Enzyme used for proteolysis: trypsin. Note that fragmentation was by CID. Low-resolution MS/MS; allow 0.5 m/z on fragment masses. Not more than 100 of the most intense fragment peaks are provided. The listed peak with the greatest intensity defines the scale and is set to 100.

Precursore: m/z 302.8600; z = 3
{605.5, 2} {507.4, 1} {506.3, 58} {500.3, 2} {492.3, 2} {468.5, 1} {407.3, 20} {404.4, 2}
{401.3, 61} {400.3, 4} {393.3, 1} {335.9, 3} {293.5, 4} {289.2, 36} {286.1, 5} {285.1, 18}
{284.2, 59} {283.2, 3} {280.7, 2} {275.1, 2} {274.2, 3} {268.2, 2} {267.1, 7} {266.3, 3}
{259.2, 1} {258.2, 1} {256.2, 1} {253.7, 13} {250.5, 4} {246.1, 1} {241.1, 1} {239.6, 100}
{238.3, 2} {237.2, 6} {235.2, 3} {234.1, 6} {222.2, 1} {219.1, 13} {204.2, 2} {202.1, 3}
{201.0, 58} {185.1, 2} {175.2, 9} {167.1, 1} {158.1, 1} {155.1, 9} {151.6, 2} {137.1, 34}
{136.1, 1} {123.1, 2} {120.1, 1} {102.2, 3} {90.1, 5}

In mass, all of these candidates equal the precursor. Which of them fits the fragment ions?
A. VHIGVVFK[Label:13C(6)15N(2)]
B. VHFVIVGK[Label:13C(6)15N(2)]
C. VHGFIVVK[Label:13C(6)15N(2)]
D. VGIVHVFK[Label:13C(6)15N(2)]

A, sequence VHIGVVFK[Label:13C(6)15N(2)]. Matched b and y ion counts: 15 for A, 4 for B, 5 for C and 8 for D.

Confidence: 99%
What each peak is:
| m/z | ion |
|---|---|
| 155.1 | y1 |
| 401.3 | y3 |
| 500.3 | y4 |
| 335.9 | y6²⁺ |
| 237.2 | b2 |
| 407.3 | b4 |
| 204.2 | b4²⁺ |
| 506.3 | b5 |
| 253.7 | b5²⁺ |
| 137.1 | y1-H2O |
| 284.2 | y2-H2O |
| 219.1 | b2-H2O |
| 507.4 | b5 13C |